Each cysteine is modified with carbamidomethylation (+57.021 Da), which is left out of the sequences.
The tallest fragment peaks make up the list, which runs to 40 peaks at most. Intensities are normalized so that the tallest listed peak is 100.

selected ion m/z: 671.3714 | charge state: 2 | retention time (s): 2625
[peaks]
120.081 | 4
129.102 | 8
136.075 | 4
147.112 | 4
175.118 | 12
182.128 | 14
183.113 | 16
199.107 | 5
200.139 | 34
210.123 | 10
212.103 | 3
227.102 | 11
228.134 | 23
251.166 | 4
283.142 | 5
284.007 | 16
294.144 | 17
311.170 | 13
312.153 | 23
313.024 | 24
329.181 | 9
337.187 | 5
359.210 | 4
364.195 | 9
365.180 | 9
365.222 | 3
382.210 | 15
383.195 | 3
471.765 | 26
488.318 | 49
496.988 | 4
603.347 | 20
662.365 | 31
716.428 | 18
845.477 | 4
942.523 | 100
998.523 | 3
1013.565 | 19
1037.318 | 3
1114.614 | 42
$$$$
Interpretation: QVTAPELN[Deamidated]SIIR
Conf.: secure, 99%
Chemical formula: C58H100N16O20; Theoretical neutral mass: 1340.7300 Da; Bonds covered: 8 of 11; Protein match: TLE family member 5 (TLE5, Q08117); Organism: Homo sapiens
Fragment matches:
175.118,y1 +R
488.318,y4 +SII
603.347,y5 +N[Deamidated]
716.428,y6 +L
845.477,y7 +E
942.523,y8 +P
471.765,y8 2+
1013.565,y9 +A
1114.614,y10 +T
228.134,b2 +QV
329.181,b3 +T
210.123,b2-H2O
311.170,b3-H2O
312.153,b3-NH3
382.210,b4-H2O
383.195,b4-NH3
200.139,a2
662.365,precursor-H2O 2+
199.107,int PE-CO
227.102,int PE

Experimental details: Derived from Homo sapiens. Digestion was done with trypsin. Acquired with HCD fragmentation.